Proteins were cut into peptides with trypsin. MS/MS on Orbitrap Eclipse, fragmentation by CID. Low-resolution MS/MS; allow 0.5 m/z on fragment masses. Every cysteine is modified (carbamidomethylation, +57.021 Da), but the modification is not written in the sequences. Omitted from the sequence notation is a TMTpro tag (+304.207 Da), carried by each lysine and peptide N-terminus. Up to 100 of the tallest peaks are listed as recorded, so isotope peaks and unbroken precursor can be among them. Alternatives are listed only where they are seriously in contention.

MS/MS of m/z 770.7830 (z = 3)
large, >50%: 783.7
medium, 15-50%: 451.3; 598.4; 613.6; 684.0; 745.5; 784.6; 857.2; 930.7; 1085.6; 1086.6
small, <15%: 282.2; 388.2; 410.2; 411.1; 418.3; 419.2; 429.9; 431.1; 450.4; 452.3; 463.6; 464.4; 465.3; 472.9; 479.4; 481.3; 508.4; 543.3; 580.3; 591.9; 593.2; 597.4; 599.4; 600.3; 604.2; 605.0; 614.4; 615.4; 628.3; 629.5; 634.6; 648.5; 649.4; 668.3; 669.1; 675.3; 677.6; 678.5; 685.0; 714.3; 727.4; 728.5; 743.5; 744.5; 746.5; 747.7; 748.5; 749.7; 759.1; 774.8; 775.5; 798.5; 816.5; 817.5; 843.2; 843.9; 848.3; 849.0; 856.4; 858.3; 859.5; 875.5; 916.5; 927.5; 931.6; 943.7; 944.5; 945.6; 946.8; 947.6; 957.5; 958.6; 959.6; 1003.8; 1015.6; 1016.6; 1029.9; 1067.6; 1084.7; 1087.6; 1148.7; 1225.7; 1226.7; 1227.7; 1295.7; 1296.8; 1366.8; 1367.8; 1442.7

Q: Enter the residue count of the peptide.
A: It contains 15 residues.

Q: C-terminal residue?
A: Lysine, i.e. K.

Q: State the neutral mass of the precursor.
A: The calculation (m/z − 1.00728) × 3 returns 2309.327 Da.

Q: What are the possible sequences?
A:
#1 LPVEDVQPLAQAFFK, 99%

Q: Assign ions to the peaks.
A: 451.3: y1; 598.4: y2; 745.5: y3; 816.5: y4; 944.5: y5; 472.9: y5(2+); 1015.6: y6; 1225.7: y8; 613.6: y8(2+); 677.6: y9(2+); 418.3: b1; 957.5: b6; 1085.6: b7; 591.9: b8(2+); 1295.7: b9; 648.5: b9(2+); 1366.8: b10; 684.0: b10(2+); 783.7: b12(2+); 857.2: b13(2+); 930.7: b14(2+); 419.2: b1 iso1; 452.3: y1 iso1; 599.4: y2 iso1; 746.5: y3 iso1; 817.5: y4 iso1; 945.6: y5 iso1; 958.6: b6 iso1; 1016.6: y6 iso1; 1086.6: b7 iso1; 1226.7: y8 iso1; 1296.8: b9 iso1; 1367.8: b10 iso1

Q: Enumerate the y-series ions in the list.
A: y1, y2, y3, y4, y5, y6, y8 and y9.

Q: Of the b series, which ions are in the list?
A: b1, b6, b7, b8, b9, b10, b12, b13 and b14.